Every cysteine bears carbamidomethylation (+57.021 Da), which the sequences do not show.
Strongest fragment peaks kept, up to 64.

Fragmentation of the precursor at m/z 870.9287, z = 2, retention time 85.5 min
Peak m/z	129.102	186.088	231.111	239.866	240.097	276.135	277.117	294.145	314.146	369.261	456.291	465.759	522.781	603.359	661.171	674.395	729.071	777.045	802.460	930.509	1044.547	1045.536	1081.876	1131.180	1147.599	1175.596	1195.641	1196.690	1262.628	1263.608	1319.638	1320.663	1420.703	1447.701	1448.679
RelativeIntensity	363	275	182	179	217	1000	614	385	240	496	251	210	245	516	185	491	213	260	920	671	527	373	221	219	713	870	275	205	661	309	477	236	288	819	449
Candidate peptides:
#1 RLVSFAQQNMSGQQF - very high, 99%
Chemical formula: C75H117N23O23S | Theoretical neutral mass: 1739.8413 Da | Error: +0.9 ppm | Matched intensity: 71% | Bond coverage: 11 of 14 | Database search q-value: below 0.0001 | Protein match: Small acid-soluble spore protein (Alpha-type SASP) (BATR1942_12520, A0ABM5M0D1) | Taxon: Bacillus atrophaeus | Order not shown by the fragments: R1-V3, Q14-F15
Annotation:
m/z 186.088: internal-GQ
m/z 276.135: y2-H2O
m/z 277.117: y2-NH3
m/z 294.145: y2
m/z 314.146: internal-GQQ
m/z 369.261: b3
m/z 456.291: b4
m/z 465.759: b8^2
m/z 522.781: b9^2
m/z 603.359: b5
m/z 674.395: b6
m/z 802.460: b7
m/z 930.509: b8
m/z 1044.547: b9
m/z 1147.599: a10
m/z 1175.596: b10
m/z 1262.628: b11
m/z 1319.638: b12
m/z 1447.701: b13

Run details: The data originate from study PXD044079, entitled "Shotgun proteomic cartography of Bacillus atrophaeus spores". The sample was sourced from Bacillus atrophaeus ATCC 9372. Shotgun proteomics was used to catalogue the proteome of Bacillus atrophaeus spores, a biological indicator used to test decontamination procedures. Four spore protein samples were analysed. Sample details: strain: ATCC 9372; material: spores; extract: SDS-PAGE single band, trypsin digest. Protein digestion was performed with trypsin. Measurements were performed with Q Exactive HF as the instrument.